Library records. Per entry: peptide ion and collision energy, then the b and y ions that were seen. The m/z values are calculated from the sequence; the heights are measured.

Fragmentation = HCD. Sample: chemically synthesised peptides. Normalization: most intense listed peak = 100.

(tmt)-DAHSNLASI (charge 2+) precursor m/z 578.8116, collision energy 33
132.1019 : 1 = y1+
219.1339 : 7 = y2+
290.1711 : 1 = y3+
320.6662 : 8 = b4++
345.1971 : 3 = b1+
377.6877 : 100 = b5++
416.2343 : 3 = b2+
434.2297 : 71 = b6++
469.7483 : 33 = b7++
513.2643 : 9 = b8++
553.2932 : 8 = b3+
640.3252 : 3 = b4+
754.3681 : 4 = b5+
867.4522 : 2 = b6+
938.4893 : 1 = b7+

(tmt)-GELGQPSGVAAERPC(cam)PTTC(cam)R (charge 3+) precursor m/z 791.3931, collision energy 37
175.1190 : 35 = y1+
287.1917 : 7 = b1+
335.1496 : 3 = y2+
416.2343 : 36 = b2+
436.1973 : 4 = y3+
446.1942 : 6 = y7++
524.2448 : 27 = y8++
529.3184 : 22 = b3+
586.3398 : 27 = b4+
624.2846 : 3 = y10++
634.2977 : 15 = y5+
714.3984 : 100 = b5+
737.8481 : 5 = y13++
741.3991 : 26 = b13++
781.3641 : 6 = y14++
829.8905 : 41 = y15++
869.9409 : 6 = b15++
891.3812 : 52 = y7+
898.4832 : 5 = b7+
922.4305 : 22 = y17++
955.5046 : 20 = b8+
968.9910 : 6 = b17++
978.9725 : 21 = y18++
1043.4939 : 8 = y19++
1054.5730 : 9 = b9+
1099.5303 : 11 = b19++

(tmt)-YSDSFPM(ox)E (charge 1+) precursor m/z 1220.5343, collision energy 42
295.0958 : 4 = y2+
392.1486 : 3 = y3+
393.2336 : 19 = b1+
480.2656 : 10 = b2+
595.2925 : 100 = b3+
682.3245 : 25 = b4+
829.3929 : 4 = b5+
926.4457 : 2 = b6+

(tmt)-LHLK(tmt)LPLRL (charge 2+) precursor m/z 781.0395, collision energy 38
288.2030 : 11 = y2+
343.2543 : 100 = b1+
475.8312 : 38 = b4++
480.3132 : 70 = b2+
498.3398 : 44 = y4+
532.3732 : 36 = b5++
593.3973 : 33 = b3+
609.9160 : 51 = y8++
611.4239 : 16 = y5+
637.4417 : 23 = b7++
715.4922 : 43 = b8++
950.6552 : 27 = b4+
968.6818 : 34 = y6+
1063.7393 : 16 = b5+
1081.7659 : 45 = y7+
1218.8248 : 67 = y8+

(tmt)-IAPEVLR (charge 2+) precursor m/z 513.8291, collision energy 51
175.1190 : 95 = y1+
288.2030 : 10 = y2+
343.2543 : 68 = b1+
387.2714 : 17 = y3+
414.2914 : 100 = b2+
511.3441 : 7 = b3+
516.3140 : 3 = y4+
640.3867 : 47 = b4+
684.4039 : 8 = y6+
739.4551 : 2 = b5+

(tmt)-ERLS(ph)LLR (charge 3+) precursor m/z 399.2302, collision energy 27
175.1190 : 71 = y1+
258.1606 : 50 = b2++
288.2030 : 100 = y2+
314.7026 : 11 = b3++
398.2018 : 13 = b4++
401.2871 : 36 = y3+
419.2390 : 2 = y6++
454.7438 : 2 = b5++
511.2859 : 7 = b6++
568.2855 : 2 = y4+

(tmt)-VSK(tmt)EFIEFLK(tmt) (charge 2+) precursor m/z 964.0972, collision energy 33
329.2386 : 36 = b1+
376.2757 : 100 = y1+
416.2707 : 9 = b2+
489.3598 : 32 = y2+
525.3234 : 3 = b5++
581.8654 : 5 = b6++
636.4282 : 49 = y3+
646.3867 : 24 = b7++
719.9210 : 28 = b8++
756.4655 : 8 = y8++
765.4708 : 33 = y4+
773.5286 : 16 = b3+
776.4630 : 21 = b9++
799.9816 : 47 = y9++
878.5549 : 21 = y5+
902.5712 : 30 = b4+
1025.6233 : 21 = y6+
1049.6395 : 22 = b5+
1154.6659 : 12 = y7+
1162.7236 : 19 = b6+
1291.7662 : 24 = b7+
1438.8346 : 15 = b8+
1511.9238 : 3 = y8+
1551.9187 : 16 = b9+
1598.9558 : 11 = y9+